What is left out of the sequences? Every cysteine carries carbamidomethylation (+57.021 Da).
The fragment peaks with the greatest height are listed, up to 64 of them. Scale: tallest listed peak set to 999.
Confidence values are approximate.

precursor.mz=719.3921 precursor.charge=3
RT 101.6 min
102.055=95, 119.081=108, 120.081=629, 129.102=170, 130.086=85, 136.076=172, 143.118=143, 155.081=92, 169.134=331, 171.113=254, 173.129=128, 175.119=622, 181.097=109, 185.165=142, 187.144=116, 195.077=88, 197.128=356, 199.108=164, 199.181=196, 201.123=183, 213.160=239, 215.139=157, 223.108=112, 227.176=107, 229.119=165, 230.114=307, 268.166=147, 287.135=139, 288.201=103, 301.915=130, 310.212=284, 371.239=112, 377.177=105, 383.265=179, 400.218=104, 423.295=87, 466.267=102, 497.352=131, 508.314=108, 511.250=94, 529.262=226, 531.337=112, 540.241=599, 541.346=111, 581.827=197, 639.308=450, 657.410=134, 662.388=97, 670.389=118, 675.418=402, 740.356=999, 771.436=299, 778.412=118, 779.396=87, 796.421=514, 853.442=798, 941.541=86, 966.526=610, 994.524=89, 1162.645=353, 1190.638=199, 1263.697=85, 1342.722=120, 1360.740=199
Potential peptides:
  TQGLEPGLPTPVIITVYSDR | 99%
Molecular formula: C97H158N24O31
Mass error: +0.9 ppm
Backbone bonds with an ion: 14 of 19
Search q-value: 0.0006
Peaks accounted for:
102.055=95 imm(E), 119.081=108 n/a, 120.081=629 n/a, 129.102=170 n/a, 130.086=85 n/a, 136.076=172 imm(Y), 143.118=143 int. GL-CO, 155.081=92 int. PG, 169.134=331 int. PV-CO, 171.113=254 int. GL, 173.129=128 int. TV-CO, 175.119=622 y1, 181.097=109 int. PT-H2O, 185.165=142 int. VI-CO, 187.144=116 int. IT-CO, 195.077=88 n/a, 197.128=356 int. PV, 199.108=164 int. PT, 199.181=196 int. II-CO, 201.123=183 int. TV, 213.160=239 int. VI, 215.139=157 int. IT, 223.108=112 n/a, 227.176=107 int. II, 229.119=165 n/a, 230.114=307 b2, 268.166=147 int. PGL, 287.135=139 b3, 288.201=103 n/a, 301.915=130 n/a, 310.212=284 int. PVI, 371.239=112 n/a, 377.177=105 y3, 383.265=179 n/a, 400.218=104 b4, 423.295=87 int. PVII, 466.267=102 int. PGLPT, 497.352=131 n/a, 508.314=108 int. PTPVI, 511.250=94 b5-H2O, 529.262=226 b5, 531.337=112 n/a, 540.241=599 y4, 541.346=111 n/a, 581.827=197 y10(2+), 639.308=450 y5, 657.410=134 n/a, 662.388=97 n/a, 670.389=118 n/a, 675.418=402 n/a, 740.356=999 y6, 771.436=299 n/a, 778.412=118 b8-H2O, 779.396=87 b8-NH3, 796.421=514 b8, 853.442=798 y7, 941.541=86 n/a, 966.526=610 y8, 994.524=89 b10, 1162.645=353 y10, 1190.638=199 b12, 1263.697=85 y11, 1342.722=120 n/a, 1360.740=199 y12

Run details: The protease used was trypsin. Recorded on Q Exactive HF.